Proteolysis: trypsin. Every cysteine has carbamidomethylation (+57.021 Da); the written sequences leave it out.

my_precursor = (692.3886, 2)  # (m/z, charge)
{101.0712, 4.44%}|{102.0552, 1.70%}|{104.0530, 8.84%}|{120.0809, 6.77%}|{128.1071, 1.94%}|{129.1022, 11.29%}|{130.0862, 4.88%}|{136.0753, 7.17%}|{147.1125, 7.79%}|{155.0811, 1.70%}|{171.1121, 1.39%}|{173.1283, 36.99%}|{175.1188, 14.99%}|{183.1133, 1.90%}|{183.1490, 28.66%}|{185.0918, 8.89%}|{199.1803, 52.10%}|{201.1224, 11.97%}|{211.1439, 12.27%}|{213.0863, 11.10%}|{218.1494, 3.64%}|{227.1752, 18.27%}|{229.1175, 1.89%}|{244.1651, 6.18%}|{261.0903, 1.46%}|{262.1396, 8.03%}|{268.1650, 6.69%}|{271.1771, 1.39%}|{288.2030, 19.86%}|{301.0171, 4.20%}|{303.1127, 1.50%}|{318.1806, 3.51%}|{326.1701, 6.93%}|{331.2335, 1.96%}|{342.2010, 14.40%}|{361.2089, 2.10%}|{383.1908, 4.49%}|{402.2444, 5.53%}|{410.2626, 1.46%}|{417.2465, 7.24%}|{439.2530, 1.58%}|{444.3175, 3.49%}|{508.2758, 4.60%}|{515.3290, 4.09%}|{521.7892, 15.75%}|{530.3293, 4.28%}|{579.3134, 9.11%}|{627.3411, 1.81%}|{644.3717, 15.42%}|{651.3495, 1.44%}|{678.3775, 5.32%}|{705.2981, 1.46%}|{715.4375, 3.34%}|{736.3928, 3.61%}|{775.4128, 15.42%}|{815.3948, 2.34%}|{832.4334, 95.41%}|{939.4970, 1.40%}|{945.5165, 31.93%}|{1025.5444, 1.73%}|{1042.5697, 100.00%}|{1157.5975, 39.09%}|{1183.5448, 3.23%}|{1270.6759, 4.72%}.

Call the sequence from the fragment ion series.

The neutral mass of the precursor (m/z 692.3886, 2+) is 1382.763 Da.

Beginning at water plus a proton (19.018), read the y ions from the C-terminus:
y1 175.1188: +156.1010 = R
y2 288.2030: +113.0842 = L/I
y3 417.2465: +129.0435 = E
y4 530.3293: +113.0828 = L/I
y5 644.3717: +114.0424 = N
y6 775.4128: +131.0411 = M
y7 832.4334: +57.0206 = G
y8 945.5165: +113.0831 = L/I
y9 1042.5697: +97.0532 = P
y10 1157.5975: +115.0278 = D
y11 1270.6759: +113.0784 = L/I
Subtracting the last y ion from MH+: 113.09 = L/I

b ladder, read from the N-terminal end, beginning with a proton (1.007):
b2 227.1752: +226.1679 = possibly L/I + L/I
b3 342.2010: +115.0258 = D
b4 439.2530: +97.0520 = P

The spectrum matches ILDPLGMNIEIR, whose calculated mass is 1382.759 Da. The steps do not tell L from I, so the letters chosen there are not shown by the ladders.

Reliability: secure, 99%
Interpreted peaks:
imm E 102.0552
imm M 104.0530
int LG 171.1121
y1 175.1188
int PL-CO 183.1490
int DP-CO 185.0918
a2 199.1803
int LD-CO 201.1224
int PL 211.1439
int DP 213.0863
b2 227.1752
int LD 229.1175
int PLG 268.1650
y2-NH3 271.1771
y2 288.2030
int GMN 303.1127
int LDP 326.1701
b3 342.2010
int DPLG 383.1908
y3 417.2465
b4 439.2530
y9^2 521.7892
y4 530.3293
y5-NH3 627.3411
y5 644.3717
y6 775.4128
y7 832.4334
y8 945.5165
y9-NH3 1025.5444
y9 1042.5697
y10 1157.5975
y11 1270.6759